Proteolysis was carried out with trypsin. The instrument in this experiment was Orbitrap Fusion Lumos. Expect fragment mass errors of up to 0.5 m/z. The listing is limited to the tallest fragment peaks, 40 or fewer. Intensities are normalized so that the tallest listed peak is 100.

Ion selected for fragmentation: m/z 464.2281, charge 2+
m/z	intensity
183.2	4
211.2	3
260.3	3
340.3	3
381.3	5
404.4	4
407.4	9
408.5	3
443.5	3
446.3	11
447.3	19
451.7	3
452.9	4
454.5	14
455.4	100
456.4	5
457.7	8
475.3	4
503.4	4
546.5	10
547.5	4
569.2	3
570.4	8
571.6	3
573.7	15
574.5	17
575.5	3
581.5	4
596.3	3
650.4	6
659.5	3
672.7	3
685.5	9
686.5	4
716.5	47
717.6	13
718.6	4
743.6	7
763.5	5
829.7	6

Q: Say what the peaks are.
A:
260.3: y2 +LK
407.4: y3 +M[Oxidation]
570.4: y4 +Y
685.5: y5 +D
340.3: b3-H2O
503.4: b4-H2O
650.4: b5-H2O
763.5: b6-H2O
455.4: precursor-H2O(2+)
408.5: y3 iso1
571.6: y4 iso1
686.5: y5 iso1

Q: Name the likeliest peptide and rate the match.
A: EIDYM[Oxidation]LK [0.99]

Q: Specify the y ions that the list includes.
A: y2, y3, y4 and y5.